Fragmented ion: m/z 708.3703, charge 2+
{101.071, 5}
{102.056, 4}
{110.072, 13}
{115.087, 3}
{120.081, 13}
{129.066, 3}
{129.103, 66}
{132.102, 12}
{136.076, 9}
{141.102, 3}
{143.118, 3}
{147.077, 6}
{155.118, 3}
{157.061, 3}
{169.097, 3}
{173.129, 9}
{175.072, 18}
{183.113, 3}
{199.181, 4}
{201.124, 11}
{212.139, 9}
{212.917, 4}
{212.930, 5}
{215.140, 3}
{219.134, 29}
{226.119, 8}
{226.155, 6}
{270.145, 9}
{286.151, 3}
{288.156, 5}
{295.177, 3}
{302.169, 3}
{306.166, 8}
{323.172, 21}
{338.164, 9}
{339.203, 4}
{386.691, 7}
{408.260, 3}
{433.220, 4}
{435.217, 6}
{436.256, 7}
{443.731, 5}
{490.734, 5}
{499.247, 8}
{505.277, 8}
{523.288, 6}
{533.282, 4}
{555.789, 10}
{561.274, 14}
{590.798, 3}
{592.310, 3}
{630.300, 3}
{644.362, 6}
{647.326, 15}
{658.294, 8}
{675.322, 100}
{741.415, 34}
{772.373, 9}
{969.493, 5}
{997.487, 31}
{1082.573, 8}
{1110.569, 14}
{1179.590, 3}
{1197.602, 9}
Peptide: REFQNPPQLSSL - high
Modified residues: none | Elemental formula: C62H98N18O20 | Theoretical neutral mass: 1414.7205 Da | Mass error: +3.9 ppm | Matched intensity: 70% | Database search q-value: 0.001 | Protein's organism: Homo sapiens | Observed mass: 1414.726 Da
Assignments: immonium Q 101.071; immonium E 102.056; immonium F 120.081; y1 132.102; internal-SS-CO 147.077; internal-SS-H2O 157.061; internal-SS 175.072; y2-H2O 201.124; y2 219.134; internal-PQ 226.119; b2 286.151; y3-H2O 288.156; y3 306.166; internal-PPQ 323.172; internal-PQL 339.203; b6++ 386.691; b3 433.220; b7++ 435.217; internal-PPQL 436.256; b8-NH3++ 490.734; b8++ 499.247; internal-PPQLS 523.288; a4 533.282; b9++ 555.789; b4 561.274; b10-NH3++ 590.798; y6 644.362; a5 647.326; b5-NH3 658.294; b5 675.322; y7 741.415; b6 772.373; a8 969.493; b8 997.487; a9 1082.573; b9 1110.569; b10-H2O 1179.590; b10 1197.602

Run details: Species of origin: Homo sapiens. Conditions of this sample: strain: HAP1; material: cultured cells; extract: HLA class I immunopeptides (W6/32 immunoprecipitation). No protease was added before measurement. For these measurements the instrument was Q Exactive HF and fragmentation was done by HCD.